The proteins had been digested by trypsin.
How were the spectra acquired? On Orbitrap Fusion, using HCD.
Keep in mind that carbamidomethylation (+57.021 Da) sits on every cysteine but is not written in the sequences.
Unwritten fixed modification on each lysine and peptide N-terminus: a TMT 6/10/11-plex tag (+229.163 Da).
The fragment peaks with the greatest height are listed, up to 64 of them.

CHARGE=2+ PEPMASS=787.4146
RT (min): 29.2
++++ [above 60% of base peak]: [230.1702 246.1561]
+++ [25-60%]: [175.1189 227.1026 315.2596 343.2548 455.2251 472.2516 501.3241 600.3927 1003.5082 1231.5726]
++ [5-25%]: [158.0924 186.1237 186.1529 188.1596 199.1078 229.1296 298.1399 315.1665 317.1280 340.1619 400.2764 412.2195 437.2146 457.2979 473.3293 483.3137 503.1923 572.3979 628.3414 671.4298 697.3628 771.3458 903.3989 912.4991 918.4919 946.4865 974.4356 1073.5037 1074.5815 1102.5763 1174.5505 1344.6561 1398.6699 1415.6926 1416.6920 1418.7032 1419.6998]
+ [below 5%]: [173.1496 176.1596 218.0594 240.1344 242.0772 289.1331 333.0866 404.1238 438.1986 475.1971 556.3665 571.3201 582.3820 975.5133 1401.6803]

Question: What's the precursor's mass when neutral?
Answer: The neutral mass is 1572.815 Da, from (m/z − 1.00728) × 2.

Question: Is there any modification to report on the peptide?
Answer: No, none to report.

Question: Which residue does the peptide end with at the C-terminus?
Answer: R, arginine.

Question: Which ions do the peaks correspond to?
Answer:
y1 +R 175.1189
y2 +A 246.1561
y4 +PE 472.2516
y5 +V 571.3201
y6 +G 628.3414
y8 +DC 903.3989
y9 +A 974.4356
y10 +V 1073.5037
y11 +T 1174.5505
y12 +G 1231.5726
b1 +L 343.2548
b2 +G 400.2764
b3 +T 501.3241
b4 +V 600.3927
b5 +A 671.4298
b7 +DC 946.4865
b8 +G 1003.5082
b9 +V 1102.5763
y1-NH3 158.0924
y2-NH3 229.1296
y4-NH3 455.2251
y7-NH3 771.3458
b3-H2O 483.3137
b4-H2O 582.3820
a1 315.2596
a3 473.3293
a4 572.3979
a7 918.4919
a8 975.5133
a9 1074.5815
internal-PE-CO 199.1078
internal-CG 218.0594
internal-PE 227.1026
internal-PEA 298.1399
internal-CGV 317.1280
internal-DCG 333.0866
internal-ADCG 404.1238
whole tag 230.1702

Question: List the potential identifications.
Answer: LGTVADCGVPEAR
Conf.: very high, 99%
Could also be: none close